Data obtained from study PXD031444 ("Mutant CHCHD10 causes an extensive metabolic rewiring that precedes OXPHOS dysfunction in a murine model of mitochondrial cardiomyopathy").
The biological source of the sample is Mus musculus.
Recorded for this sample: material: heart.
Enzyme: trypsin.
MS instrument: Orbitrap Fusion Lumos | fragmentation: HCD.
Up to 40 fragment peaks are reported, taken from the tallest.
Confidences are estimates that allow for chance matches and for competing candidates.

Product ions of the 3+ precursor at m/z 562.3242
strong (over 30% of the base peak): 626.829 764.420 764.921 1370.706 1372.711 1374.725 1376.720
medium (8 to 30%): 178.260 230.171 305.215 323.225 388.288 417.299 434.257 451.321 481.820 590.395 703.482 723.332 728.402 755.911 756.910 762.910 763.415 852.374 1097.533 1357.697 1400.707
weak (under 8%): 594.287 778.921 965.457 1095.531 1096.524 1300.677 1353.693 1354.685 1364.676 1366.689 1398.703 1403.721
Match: (tmtpro)-EC(cam)EEIIRK(tmtpro), 99%
Modified residues: a TMTpro tag on the N-terminus, carbamidomethylation on C2 and a TMTpro tag on K8 | Elemental formula: C60[13C]14H127N15[15N]4O22S | Intensity explained: 21% | Bond coverage: 6 of 7 | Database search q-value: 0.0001 | Observed mass: 1683.951 Da | Stretches of unproven order: I6-R7
Peak annotations: y1 451.321; y4++ 417.299; y5++ 481.820; b1 434.257; b2 594.287; b3 723.332; b4 852.374; b5 965.457; y2-NH3 590.395; y3-NH3 703.482; whole tag 305.215